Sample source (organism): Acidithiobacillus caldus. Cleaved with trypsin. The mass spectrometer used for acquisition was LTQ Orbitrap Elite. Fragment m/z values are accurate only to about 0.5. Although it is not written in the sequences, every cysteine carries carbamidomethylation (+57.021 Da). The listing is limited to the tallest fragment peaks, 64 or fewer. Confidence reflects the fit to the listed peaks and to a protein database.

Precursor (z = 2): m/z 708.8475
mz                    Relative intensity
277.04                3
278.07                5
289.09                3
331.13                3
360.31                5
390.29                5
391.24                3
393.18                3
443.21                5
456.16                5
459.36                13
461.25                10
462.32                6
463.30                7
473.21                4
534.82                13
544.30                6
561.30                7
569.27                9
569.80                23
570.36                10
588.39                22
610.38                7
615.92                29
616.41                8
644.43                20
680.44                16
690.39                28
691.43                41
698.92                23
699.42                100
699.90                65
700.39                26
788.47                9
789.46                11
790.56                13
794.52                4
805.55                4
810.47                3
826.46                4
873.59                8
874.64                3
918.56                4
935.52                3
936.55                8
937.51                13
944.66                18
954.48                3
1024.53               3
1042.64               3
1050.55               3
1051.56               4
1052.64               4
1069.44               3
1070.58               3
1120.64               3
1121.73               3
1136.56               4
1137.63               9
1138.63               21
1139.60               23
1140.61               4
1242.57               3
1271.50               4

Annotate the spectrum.
ion	m/z
p-H2O++	699.42
y11++	615.92
y5	588.39
y8	944.66
y4	459.36
y5-H2O	570.36
y7	873.59
b6	544.30
b5-NH3	456.16
y3	360.31
b5	473.21
y7 M+1	874.64
y9-NH3	1042.64

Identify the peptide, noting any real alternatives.
ADNGDAWVEVRGK
Reliability: high

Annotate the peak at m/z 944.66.
m/z 944.66 is identified as y8, representing the last 8 residues (AWVEVRGK), charge 1+.

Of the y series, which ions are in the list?
y3, y4, y5, y7, y8 and y11.